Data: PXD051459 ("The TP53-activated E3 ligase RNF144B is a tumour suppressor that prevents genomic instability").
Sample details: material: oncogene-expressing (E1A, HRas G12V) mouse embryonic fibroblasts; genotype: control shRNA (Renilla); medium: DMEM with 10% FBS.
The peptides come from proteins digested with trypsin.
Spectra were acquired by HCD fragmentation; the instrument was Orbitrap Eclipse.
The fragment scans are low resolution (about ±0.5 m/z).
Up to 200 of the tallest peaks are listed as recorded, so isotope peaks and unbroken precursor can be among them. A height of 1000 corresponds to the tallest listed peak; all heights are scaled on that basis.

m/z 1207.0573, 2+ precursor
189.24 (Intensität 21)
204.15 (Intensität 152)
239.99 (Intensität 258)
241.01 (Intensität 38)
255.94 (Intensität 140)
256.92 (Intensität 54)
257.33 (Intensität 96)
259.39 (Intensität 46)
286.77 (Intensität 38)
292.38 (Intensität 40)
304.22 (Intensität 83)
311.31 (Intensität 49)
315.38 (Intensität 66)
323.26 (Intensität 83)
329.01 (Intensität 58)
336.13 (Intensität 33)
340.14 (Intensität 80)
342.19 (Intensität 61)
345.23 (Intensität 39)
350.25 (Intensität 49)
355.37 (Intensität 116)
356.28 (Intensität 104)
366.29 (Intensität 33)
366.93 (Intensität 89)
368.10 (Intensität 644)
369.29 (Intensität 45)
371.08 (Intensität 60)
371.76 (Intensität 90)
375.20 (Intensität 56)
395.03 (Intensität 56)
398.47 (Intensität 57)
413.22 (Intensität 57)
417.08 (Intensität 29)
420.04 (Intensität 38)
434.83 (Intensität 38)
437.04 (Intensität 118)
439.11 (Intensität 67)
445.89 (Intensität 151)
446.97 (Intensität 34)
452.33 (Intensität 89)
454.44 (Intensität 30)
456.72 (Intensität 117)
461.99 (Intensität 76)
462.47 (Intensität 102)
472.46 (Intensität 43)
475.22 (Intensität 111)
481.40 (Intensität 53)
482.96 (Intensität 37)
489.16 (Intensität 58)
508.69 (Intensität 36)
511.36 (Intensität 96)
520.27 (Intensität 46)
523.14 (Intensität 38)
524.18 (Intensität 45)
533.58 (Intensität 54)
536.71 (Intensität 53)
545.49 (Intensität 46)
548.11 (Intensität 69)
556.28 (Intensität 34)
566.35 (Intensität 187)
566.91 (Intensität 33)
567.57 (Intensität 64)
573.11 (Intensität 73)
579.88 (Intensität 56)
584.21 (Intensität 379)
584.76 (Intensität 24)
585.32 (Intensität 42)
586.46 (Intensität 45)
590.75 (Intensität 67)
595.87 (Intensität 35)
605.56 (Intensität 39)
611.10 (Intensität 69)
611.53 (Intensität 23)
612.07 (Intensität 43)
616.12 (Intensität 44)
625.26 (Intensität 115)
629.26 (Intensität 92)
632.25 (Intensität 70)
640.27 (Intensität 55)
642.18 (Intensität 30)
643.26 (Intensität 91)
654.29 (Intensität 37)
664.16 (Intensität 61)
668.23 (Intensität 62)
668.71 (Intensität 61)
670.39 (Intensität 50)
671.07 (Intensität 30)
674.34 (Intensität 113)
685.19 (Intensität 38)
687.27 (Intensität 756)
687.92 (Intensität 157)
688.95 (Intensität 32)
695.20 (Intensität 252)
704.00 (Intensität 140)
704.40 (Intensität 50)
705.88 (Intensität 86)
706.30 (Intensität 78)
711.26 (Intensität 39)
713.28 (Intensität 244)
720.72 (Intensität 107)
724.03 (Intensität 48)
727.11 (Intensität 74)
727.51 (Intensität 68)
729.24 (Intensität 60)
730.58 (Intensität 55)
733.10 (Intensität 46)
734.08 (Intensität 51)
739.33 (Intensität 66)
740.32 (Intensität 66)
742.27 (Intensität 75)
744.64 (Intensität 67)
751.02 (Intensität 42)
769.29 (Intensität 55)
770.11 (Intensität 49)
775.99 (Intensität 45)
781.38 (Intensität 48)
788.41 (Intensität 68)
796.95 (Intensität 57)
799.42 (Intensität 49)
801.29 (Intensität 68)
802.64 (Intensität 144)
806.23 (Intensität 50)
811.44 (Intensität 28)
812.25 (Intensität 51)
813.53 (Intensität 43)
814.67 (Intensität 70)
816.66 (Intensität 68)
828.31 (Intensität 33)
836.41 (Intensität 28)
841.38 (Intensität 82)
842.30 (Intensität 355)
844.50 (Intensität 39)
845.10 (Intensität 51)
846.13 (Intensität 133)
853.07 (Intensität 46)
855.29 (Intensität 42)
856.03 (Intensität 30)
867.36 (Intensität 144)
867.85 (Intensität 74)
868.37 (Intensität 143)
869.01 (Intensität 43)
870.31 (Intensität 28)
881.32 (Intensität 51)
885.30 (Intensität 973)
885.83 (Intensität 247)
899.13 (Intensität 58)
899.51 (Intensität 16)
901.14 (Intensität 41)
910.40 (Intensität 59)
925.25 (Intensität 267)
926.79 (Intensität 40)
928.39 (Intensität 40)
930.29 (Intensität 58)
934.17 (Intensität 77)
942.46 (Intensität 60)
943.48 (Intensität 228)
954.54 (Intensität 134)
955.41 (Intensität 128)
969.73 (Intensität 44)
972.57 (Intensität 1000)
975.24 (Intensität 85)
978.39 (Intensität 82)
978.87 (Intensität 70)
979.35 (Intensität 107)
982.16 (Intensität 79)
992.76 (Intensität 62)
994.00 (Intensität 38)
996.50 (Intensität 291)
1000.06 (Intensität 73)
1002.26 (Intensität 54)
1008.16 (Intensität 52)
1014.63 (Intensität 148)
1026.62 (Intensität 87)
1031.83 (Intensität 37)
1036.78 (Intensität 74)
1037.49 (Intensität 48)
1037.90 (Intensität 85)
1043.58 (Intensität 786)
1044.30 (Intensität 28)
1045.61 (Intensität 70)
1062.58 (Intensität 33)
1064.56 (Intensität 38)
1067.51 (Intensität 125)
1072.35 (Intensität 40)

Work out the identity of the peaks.
b3: 239.99
y2: 304.22
b4: 368.10
b4 M+1: 369.29
y3: 375.20
b5-H2O: 437.04
b6-H2O: 566.35
b6: 584.21
y6: 687.27
b7-H2O: 695.20
b7: 713.28
y7: 788.41
b8: 842.30
y8-H2O: 867.36
y8: 885.30
b9-H2O: 925.25
b9: 943.48
y9: 972.57
b10-H2O: 996.50
b10 or y20-H2O++: 1014.63
y10: 1043.58

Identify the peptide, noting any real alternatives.
PAAQSEEETATSPAASPTPQSAER
How sure: 99%
Alternative assignments: -

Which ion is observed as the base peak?
m/z 972.57 is due to y9, that is, the last 9 residues (SPTPQSAER), charge 1+.

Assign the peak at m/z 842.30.
m/z: 842.30 | Ion: b8 | Description: the first 8 residues (PAAQSEEE), charge 1+

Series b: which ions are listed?
b3, b4, b6, b7, b8 and b9.